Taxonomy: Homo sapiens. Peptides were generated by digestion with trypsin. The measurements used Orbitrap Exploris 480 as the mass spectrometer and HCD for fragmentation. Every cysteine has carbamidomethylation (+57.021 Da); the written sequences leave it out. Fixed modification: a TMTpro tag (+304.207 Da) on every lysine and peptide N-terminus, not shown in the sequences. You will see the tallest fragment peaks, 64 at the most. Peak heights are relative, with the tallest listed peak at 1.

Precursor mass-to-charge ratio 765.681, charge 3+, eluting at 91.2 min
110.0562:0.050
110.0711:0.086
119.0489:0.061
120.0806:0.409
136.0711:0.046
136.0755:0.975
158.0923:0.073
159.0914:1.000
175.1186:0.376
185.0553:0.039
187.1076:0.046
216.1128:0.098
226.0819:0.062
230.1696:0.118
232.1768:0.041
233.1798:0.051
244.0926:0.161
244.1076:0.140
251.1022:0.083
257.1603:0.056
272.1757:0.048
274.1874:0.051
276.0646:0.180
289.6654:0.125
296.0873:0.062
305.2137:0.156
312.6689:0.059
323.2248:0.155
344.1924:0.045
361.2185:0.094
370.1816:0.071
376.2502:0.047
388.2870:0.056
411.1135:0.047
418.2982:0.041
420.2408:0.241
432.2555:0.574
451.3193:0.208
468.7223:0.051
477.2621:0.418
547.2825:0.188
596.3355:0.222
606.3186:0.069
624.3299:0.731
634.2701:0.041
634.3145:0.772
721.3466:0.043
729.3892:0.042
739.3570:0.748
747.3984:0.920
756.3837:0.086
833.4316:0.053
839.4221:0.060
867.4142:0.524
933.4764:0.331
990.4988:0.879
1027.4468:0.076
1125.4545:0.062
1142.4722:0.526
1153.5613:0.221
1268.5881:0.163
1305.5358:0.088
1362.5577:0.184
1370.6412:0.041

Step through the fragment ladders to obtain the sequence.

A precursor at m/z 765.681 with charge 3+ means a neutral mass of 2294.021 Da.

y ladder (C-terminus first), start = water + proton (19.018):
y1 175.1186: +156.1008 = R
y2 274.1874: +99.0688 = V
y3 361.2185: +87.0311 = S
y4 432.2555: +71.0370 = A
y5 547.2825: +115.0270 = D
y6 634.3145: +87.0320 = S
y7 747.3984: +113.0839 = L/I
y8 933.4764: +186.0780 = W
y9 990.4988: +57.0224 = G
y10 1153.5613: +163.0625 = Y
y11 1268.5881: +115.0268 = D
The last y ion falls 1026.44 short of MH+, which corresponds to a stretch that the mass alone does not identify

b series, reading in from the N-terminus, initial value a proton (1.007):
b1 420.2408: +419.2335 = maybe D, after taking off the terminal +304.21
b2 477.2621: +57.0213 = G
b3 624.3299: +147.0678 = F
b4 739.3570: +115.0271 = D
b5 867.4142: +128.0572 = Q
b6 1027.4468: +160.0326 = C(+57.02)
b7 1142.4722: +115.0254 = D
b8 1305.5358: +163.0636 = Y
b9 1362.5577: +57.0219 = G

Combined: (419.2335 Da)GFDQCDYGWLSDASVR. These steps give only the mass of each gap. I and L are not distinguished.

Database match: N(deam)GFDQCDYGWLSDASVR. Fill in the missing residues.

The gap of 419.2335 is (tmtpro)-N(deam), calculated 419.234.
Its calculated mass is 2294.023 Da, and the precursor gives 2294.021.

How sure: high
Matched peaks:
- y1, 175.1186
- y2, 274.1874
- y3, 361.2185
- y4, 432.2555
- y5, 547.2825
- y6, 634.3145
- y7, 747.3984
- y8, 933.4764
- y9, 990.4988
- y10, 1153.5613
- y11, 1268.5881
- b1, 420.2408
- b2, 477.2621
- b3, 624.3299
- b4, 739.3570
- b5, 867.4142
- b6, 1027.4468
- b7, 1142.4722
- b8, 1305.5358
- b9, 1362.5577
- y1-NH3, 158.0923
- y2-NH3, 257.1603
- y3-NH3, 344.1924
- y7-H2O, 729.3892
- b3-H2O, 606.3186
- b4-H2O, 721.3466
- b7-NH3, 1125.4545
- a3, 596.3355
- a5, 839.4221
- SV internal, 187.1076
- GW-CO internal, 216.1128
- DQ internal, 244.0926
- GW internal, 244.1076
- CD internal, 276.0646
- Imm-F, 120.0806
- Imm-Y, 136.0755
- Imm-W, 159.0914
- intact tag, 305.2137